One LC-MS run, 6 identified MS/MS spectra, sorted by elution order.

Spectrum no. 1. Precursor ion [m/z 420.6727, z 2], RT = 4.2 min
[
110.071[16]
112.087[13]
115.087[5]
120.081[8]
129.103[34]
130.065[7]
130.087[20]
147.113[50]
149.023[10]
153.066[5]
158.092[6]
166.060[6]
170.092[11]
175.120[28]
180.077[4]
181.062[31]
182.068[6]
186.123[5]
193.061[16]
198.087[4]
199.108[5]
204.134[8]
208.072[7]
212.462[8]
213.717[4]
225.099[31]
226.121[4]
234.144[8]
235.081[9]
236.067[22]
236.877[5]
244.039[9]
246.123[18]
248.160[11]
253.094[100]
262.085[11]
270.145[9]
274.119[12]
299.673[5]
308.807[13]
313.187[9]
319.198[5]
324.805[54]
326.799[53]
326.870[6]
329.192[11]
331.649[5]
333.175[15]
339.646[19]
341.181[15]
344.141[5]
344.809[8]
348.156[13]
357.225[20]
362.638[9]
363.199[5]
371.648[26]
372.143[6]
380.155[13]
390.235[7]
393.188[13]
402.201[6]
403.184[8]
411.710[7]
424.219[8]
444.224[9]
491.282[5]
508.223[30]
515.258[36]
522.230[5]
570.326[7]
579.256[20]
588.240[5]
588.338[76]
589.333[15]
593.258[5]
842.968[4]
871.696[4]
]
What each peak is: y1 +R = 175.120, y3 +AM(+15.99) = 393.188, y4 +D = 508.223, y5 +A = 579.256, b2 +NM(+15.99) = 262.085, y1-NH3 = 158.092, y3-CH4SO = 329.192, y4-CH4SO = 444.224, y5-CH4SO = 515.258, b2-CH4SO = 198.087, imm R-NH3 = 112.087
Ranked matches:
#1 NM(+15.99)ADAM(+15.99)R: probable, 90%
Chemical formula: C30H53N11O13S2 | Mass error: +5.1 ppm | Neutral mass: 839.331 Da

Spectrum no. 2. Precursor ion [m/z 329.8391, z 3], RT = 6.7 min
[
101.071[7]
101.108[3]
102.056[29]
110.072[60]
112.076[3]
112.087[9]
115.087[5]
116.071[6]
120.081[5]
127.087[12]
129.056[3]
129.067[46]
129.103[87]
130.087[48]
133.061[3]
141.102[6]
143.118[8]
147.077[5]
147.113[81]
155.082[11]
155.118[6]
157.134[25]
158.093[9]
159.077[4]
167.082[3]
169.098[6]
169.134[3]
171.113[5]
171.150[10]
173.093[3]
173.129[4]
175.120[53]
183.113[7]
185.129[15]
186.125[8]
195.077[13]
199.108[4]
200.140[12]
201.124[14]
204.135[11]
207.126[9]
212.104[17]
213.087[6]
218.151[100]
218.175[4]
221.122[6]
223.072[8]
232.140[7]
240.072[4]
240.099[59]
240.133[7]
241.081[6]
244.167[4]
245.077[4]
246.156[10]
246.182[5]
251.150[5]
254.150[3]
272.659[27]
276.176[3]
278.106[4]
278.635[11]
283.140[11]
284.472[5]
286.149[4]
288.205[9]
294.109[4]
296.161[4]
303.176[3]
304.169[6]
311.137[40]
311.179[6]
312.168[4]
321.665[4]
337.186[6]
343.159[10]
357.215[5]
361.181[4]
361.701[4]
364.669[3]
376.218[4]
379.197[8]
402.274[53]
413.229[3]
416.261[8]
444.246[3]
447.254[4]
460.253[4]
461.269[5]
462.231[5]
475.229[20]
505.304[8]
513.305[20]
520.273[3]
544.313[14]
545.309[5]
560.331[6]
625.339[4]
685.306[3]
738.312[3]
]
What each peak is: y1 +K = 147.113, y2 +G = 204.135, b3++ +RFH = 221.122, b4++ +D = 278.635, b5 +E = 685.306, b5++ = 343.159, y1-H2O = 129.103, y1-NH3 = 130.087, y2-H2O = 186.125, imm K = 101.108, imm E = 102.056, imm H = 110.072, imm R-NH3 = 112.087, imm F = 120.081
Ranked matches:
#1 RFHDEVGK: probable, 95%
Chemical formula: C43H66N14O13 | Mass error: +2.1 ppm | Neutral mass: 986.495 Da

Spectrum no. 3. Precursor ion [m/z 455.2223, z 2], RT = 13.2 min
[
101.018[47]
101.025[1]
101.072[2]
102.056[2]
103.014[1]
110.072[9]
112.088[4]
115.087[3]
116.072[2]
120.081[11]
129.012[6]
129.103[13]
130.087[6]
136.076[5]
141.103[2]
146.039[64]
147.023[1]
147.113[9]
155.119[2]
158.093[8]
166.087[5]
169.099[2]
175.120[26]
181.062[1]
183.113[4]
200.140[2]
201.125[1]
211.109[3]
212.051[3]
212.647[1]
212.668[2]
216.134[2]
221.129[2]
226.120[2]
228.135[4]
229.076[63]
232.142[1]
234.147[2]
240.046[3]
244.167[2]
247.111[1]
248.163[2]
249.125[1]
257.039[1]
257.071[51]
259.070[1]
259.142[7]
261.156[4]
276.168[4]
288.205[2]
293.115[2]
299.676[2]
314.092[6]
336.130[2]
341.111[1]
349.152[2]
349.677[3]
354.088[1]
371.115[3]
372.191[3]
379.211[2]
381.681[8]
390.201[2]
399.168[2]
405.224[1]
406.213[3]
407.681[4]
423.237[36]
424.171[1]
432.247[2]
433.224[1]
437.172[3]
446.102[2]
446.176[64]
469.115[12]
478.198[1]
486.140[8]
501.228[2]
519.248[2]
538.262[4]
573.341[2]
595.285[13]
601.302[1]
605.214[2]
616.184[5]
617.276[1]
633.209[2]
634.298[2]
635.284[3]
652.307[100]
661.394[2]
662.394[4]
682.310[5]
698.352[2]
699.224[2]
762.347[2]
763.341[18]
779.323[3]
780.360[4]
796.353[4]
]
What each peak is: y1 +K = 147.113, y2 +N = 261.156, y3 +E = 390.201, y4 +E = 519.248, y5 +Y = 682.310, y6 +N = 796.353, b2 +LN = 228.135, b6 = 763.341, y1-H2O = 129.103, y1-NH3 = 130.087, y3-H2O = 372.191, y4-H2O = 501.228, y6-NH3 = 779.323, b2-NH3 = 211.109, a2 = 200.140, imm E = 102.056, imm Y = 136.076
Ranked matches:
#1 LNYEENK: probable, 90%
Chemical formula: C39H60N10O15 | Mass error: +6.7 ppm | Neutral mass: 908.430 Da

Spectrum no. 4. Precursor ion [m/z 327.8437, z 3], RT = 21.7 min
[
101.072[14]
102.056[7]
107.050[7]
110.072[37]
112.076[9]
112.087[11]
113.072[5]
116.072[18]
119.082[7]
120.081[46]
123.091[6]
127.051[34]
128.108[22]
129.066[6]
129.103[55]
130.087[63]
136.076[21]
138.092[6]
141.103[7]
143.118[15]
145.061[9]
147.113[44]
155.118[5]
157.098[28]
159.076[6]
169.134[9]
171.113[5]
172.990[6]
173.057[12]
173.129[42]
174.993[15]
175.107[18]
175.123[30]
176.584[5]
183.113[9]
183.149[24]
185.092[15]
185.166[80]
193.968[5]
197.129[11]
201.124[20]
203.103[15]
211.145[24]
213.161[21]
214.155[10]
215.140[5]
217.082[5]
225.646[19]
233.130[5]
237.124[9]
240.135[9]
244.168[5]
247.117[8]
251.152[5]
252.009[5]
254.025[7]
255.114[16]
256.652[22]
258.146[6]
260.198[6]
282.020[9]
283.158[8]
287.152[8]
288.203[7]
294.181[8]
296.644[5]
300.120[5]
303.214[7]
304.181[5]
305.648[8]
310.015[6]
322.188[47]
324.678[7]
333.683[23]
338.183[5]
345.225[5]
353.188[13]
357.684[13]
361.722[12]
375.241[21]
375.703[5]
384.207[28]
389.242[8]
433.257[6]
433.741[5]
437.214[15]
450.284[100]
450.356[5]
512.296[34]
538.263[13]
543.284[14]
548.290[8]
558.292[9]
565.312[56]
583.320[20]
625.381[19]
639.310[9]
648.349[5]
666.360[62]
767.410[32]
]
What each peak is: y1 +R = 175.123, y2 +I = 288.203, y3 +S = 375.241, y4 +H = 512.296, y4++ = 256.652, y5 +L = 625.381, y6++ +P = 361.722, b2 +GD = 173.057, a2 = 145.061, imm H = 110.072, imm R-NH3 = 112.087
Ranked matches:
#1 GDSPLHSIR: probable, 90%
Chemical formula: C41H68N14O14 | Mass error: +5.4 ppm | Neutral mass: 980.509 Da
Further peaks fit a co-eluting peptide: IVTTDFRK (3+, m/z 327.19): y1 = 147.113, b2 = 213.161, y2 = 303.214, y3 = 450.284, y4 = 565.312, y5 = 666.360, y6 = 767.410

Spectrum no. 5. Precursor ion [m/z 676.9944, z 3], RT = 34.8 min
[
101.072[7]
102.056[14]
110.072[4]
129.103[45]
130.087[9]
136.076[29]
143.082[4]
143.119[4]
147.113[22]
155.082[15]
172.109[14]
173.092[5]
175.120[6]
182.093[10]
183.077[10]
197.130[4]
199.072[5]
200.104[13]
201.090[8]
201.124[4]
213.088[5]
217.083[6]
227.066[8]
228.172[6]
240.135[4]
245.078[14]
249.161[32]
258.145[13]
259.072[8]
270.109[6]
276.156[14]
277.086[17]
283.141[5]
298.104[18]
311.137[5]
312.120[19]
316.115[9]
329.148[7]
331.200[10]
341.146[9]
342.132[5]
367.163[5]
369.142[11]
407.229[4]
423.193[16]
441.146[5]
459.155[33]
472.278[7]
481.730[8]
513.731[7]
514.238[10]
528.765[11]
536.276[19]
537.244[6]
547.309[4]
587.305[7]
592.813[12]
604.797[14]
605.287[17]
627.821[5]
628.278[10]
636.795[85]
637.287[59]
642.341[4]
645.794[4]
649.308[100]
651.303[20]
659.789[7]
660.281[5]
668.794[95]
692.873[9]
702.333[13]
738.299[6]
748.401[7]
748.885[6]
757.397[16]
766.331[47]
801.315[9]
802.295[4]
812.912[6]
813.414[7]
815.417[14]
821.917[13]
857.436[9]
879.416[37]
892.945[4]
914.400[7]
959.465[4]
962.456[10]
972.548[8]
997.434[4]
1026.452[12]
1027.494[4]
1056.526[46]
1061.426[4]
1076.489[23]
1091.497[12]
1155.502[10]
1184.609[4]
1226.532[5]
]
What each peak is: y1 +K = 147.113, y2 +E = 276.156, y5 +GTL = 547.309, y9 = 959.465, y10 +P = 1056.526, y10++ = 528.765, y11 +K = 1184.609, y11++ = 592.813, y12++ +V = 642.341, y13++ +T = 692.873, y14++ +E = 757.397, y15++ +E = 821.917, y16++ +A = 857.436, y17++ +A = 892.945, b2 +ED = 245.078, b3 +A = 316.115, y1-H2O = 129.103, y1-NH3 = 130.087, y2-H2O = 258.145, y4-H2O = 472.278, y14-NH3++ = 748.885, y15-H2O++ = 812.912, y15-NH3++ = 813.414, b2-H2O = 227.066, b3-H2O = 298.104, b4-H2O = 369.142, b13-NH3++ = 668.794, a1 = 102.056, a2 = 217.083
Ranked matches:
#1 EDAAEETVKPGPEEGTLEK: secure, 99%
Chemical formula: C85H137N21O36 | Mass error: +3.9 ppm | Neutral mass: 2027.961 Da
Further peaks fit a co-eluting peptide: QAEM(+15.99)LDDLM(+15.99)EK (2+, m/z 677.80): b2 = 200.104, b3 = 329.148, y3 = 423.193, y4 = 536.276, y5 = 651.303, y6 = 766.331, y7 = 879.416, y8 = 1026.452, y9 = 1155.502, y10 = 1226.532

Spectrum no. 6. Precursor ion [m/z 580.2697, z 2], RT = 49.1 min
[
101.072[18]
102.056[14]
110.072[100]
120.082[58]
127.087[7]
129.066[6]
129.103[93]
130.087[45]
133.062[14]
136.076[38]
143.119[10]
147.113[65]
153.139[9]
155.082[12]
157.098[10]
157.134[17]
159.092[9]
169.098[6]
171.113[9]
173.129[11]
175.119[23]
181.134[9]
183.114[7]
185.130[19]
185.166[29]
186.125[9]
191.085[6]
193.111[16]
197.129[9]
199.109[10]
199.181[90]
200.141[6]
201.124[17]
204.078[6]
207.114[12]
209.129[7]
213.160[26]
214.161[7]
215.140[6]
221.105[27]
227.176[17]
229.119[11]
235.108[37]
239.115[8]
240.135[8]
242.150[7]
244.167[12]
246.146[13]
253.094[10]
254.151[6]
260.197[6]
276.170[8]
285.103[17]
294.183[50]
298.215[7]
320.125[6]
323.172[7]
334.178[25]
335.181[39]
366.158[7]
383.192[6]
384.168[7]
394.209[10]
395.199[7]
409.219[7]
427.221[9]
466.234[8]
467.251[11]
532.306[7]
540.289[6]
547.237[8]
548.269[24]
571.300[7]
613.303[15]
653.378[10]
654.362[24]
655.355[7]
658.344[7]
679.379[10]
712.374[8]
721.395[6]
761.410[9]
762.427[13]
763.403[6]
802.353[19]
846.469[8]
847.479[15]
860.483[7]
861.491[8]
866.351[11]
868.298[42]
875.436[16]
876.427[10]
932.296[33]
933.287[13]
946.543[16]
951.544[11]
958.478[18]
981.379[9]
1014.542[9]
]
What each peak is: y1 +K = 147.113, y2 +F = 294.183, y4 +GD = 466.234, y5 +F = 613.303, y6 +V = 712.374, y7 +Y = 875.436, b2 +HM(+15.99) = 285.103, b4 +YV = 547.237, b7 +FGD = 866.351, y1-H2O = 129.103, y1-NH3 = 130.087, y8-CH4SO = 958.478, b2-CH4SO = 221.105, b3-CH4SO = 384.168, b7-CH4SO = 802.353, precursor-CH4SO++ = 548.269, int FGD = 320.125, imm H = 110.072, imm F = 120.082, imm Y = 136.076
Ranked matches:
#1 HM(+15.99)YVFGDFK: secure, 99%
Chemical formula: C55H74N12O14S | Mass error: +6.9 ppm | Neutral mass: 1158.525 Da

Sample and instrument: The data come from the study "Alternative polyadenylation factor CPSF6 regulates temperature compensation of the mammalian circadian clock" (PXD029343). Derived from Homo sapiens. The sample: strain: U-2 OS; material: cells. Digest: trypsin. Spectra from Q Exactive HF, fragmentation method HCD.